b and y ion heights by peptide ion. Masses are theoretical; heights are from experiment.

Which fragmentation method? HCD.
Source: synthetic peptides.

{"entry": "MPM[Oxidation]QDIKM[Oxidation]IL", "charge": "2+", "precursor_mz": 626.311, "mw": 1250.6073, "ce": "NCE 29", "peaks": [[132.102,15.0,"y1"],[229.101,7.0,"b2"],[245.186,25.0,"y2"],[376.136,5.0,"b3"],[392.221,15.0,"y3"],[504.222,43.0,"b8++"],[512.264,7.0,"y8++"],[520.316,20.0,"y4"],[560.791,100.0,"y9++"],[619.221,28.0,"b5"],[732.305,42.0,"b6"],[748.427,11.0,"y6"],[860.400,90.0,"b7"],[876.486,4.0,"y7"],[1007.436,15.0,"b8"],[1023.521,15.0,"y8"]]}

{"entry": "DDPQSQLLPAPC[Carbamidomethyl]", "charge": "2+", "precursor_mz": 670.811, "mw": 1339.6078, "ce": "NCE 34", "peaks": [[179.048,27.0,"y1"],[276.101,100.0,"y2"],[328.114,1.0,"b3"],[347.138,4.0,"y3"],[444.191,10.0,"y4"],[456.173,3.0,"b4"],[543.205,2.0,"b5"],[557.275,5.0,"y5"],[670.359,3.0,"y6"],[671.263,2.0,"b6"],[784.347,7.0,"b7"],[897.431,3.0,"b8"]]}

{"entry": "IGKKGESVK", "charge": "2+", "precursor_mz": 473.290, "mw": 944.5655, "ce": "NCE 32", "peaks": [[147.113,61.0,"y1"],[171.113,8.0,"b2"],[246.181,8.0,"y2"],[299.208,6.0,"b3"],[333.213,11.0,"y3"],[388.237,32.0,"y7++"],[416.748,100.0,"y8++"],[427.303,3.0,"b4"],[462.256,5.0,"y4"],[484.324,4.0,"b5"],[519.277,51.0,"y5"],[613.367,9.0,"b6"],[647.372,72.0,"y6"],[700.399,9.0,"b7"],[775.467,13.0,"y7"],[799.467,22.0,"b8"],[832.489,59.0,"y8"]]}

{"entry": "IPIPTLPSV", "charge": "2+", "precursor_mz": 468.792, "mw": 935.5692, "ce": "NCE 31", "peaks": [[118.086,72.0,"y1"],[205.118,35.0,"y2"],[211.144,66.0,"b2"],[302.171,94.0,"y3"],[324.228,20.0,"b3"],[522.329,66.0,"b5"],[635.413,100.0,"b6"]]}

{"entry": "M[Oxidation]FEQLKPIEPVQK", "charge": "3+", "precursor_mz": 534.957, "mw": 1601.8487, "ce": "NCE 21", "peaks": [[147.113,8.0,"y1"],[236.150,8.0,"y4++"],[275.171,3.0,"y2"],[295.111,21.0,"b2"],[374.240,1.0,"y3"],[397.199,14.0,"b6++"],[405.740,100.0,"y7++"],[424.154,11.0,"b3"],[445.726,6.0,"b7++"],[469.787,23.0,"y8++"],[471.293,32.0,"y4"],[502.268,9.0,"b8++"],[526.329,13.0,"y9++"],[552.212,17.0,"b4"],[566.789,12.0,"b9++"],[590.358,29.0,"y10++"],[600.335,14.0,"y5"],[615.315,4.0,"b10++"],[654.880,96.0,"y11++"],[664.850,3.0,"b11++"],[665.296,44.0,"b5"],[713.419,7.0,"y6"],[728.414,35.0,"y12++"],[793.391,10.0,"b6"],[810.472,65.0,"y7"],[1132.571,2.0,"b9"]]}

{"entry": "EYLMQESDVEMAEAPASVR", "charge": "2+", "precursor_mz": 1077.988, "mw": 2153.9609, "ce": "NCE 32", "peaks": [[175.119,22.0,"y1"],[274.187,5.0,"y2"],[293.113,69.0,"b2"],[361.219,8.0,"y3"],[406.197,38.0,"b3"],[432.257,3.0,"y4"],[529.309,100.0,"y5"],[537.238,6.0,"b4"],[600.346,68.0,"y6"],[665.296,5.0,"b5"],[729.389,37.0,"y7"],[794.339,6.0,"b6"],[800.426,49.0,"y8"],[931.467,51.0,"y9"],[1060.509,68.0,"y10"],[1159.578,37.0,"y11"],[1274.604,33.0,"y12"],[1361.637,67.0,"y13"],[1490.679,53.0,"y14"],[1618.738,23.0,"y15"],[1749.778,14.0,"y16"]]}

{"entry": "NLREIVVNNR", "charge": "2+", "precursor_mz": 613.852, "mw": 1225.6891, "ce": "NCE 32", "peaks": [[175.119,69.0,"y1"],[228.134,28.0,"b2"],[289.162,13.0,"y2"],[313.685,2.0,"b5++"],[363.219,4.0,"b6++"],[384.235,36.0,"b3"],[403.205,24.0,"y3"],[412.753,3.0,"b7++"],[469.775,2.0,"b8++"],[500.288,23.0,"y8++"],[502.273,47.0,"y4"],[513.278,23.0,"b4"],[556.830,18.0,"y9++"],[601.342,88.0,"y5"],[626.362,35.0,"b5"],[714.426,63.0,"y6"],[725.430,73.0,"b6"],[824.499,56.0,"b7"],[843.468,100.0,"y7"],[938.542,37.0,"b8"],[1052.585,31.0,"b9"]]}

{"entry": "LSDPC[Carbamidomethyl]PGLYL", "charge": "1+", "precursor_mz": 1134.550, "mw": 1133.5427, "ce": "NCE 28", "peaks": [[295.165,3.0,"y2"],[316.150,3.0,"b3"],[413.203,3.0,"b4"],[562.324,100.0,"y5"],[573.234,13.0,"b5"],[670.286,2.0,"b6"],[722.354,6.0,"y6"],[727.308,10.0,"b7"],[819.407,34.0,"y7"],[840.392,34.0,"b8"],[934.434,5.0,"y8"],[1003.455,22.0,"b9"]]}

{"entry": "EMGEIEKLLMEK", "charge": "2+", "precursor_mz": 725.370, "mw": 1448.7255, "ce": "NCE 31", "peaks": [[147.113,84.0,"y1"],[261.090,21.0,"b2"],[276.155,59.0,"y2"],[318.112,20.0,"b3"],[407.196,53.0,"y3"],[520.280,42.0,"y4"],[595.328,91.0,"y10++"],[633.364,42.0,"y5"],[660.849,34.0,"y11++"],[761.459,51.0,"y6"],[890.502,94.0,"y7"],[930.460,17.0,"b8"],[1003.586,77.0,"y8"],[1043.544,33.0,"b9"],[1189.650,100.0,"y10"]]}

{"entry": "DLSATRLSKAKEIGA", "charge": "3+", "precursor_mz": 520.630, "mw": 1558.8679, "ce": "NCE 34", "peaks": [[147.076,4.0,"y2"],[229.118,14.0,"b2"],[260.160,2.0,"y3"],[316.150,2.0,"b3"],[517.298,2.0,"y5"],[587.351,8.0,"y11++"],[588.335,3.0,"y6"],[622.870,21.0,"y12++"],[666.386,100.0,"y13++"],[707.407,1.0,"b13++"]]}

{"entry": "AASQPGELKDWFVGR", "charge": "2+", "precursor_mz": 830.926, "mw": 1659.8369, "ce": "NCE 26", "peaks": [[143.081,14.0,"b2"],[175.119,3.0,"y1"],[230.114,5.0,"b3"],[232.140,7.0,"y2"],[331.209,4.0,"y3"],[358.172,9.0,"b4"],[478.277,5.0,"y4"],[641.289,3.0,"b7"],[652.343,100.0,"y11++"],[664.357,21.0,"y5"],[716.373,5.0,"y12++"],[754.373,4.0,"b8"],[759.889,26.0,"y13++"],[779.383,13.0,"y6"],[795.407,6.0,"y14++"],[882.468,1.0,"b9"],[907.478,12.0,"y7"],[997.495,11.0,"b10"],[1020.562,11.0,"y8"],[1149.605,3.0,"y9"],[1183.574,2.0,"b11"],[1206.627,10.0,"y10"],[1303.679,83.0,"y11"],[1330.643,1.0,"b12"],[1429.711,2.0,"b13"]]}

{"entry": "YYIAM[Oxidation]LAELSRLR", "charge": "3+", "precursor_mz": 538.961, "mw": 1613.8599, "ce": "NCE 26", "peaks": [[327.134,31.0,"b2"],[422.754,2.0,"y7++"],[440.218,3.0,"b3"],[479.296,3.0,"y8++"],[552.813,10.0,"y9++"],[588.332,52.0,"y10++"],[644.874,100.0,"y11++"],[726.406,19.0,"y12++"]]}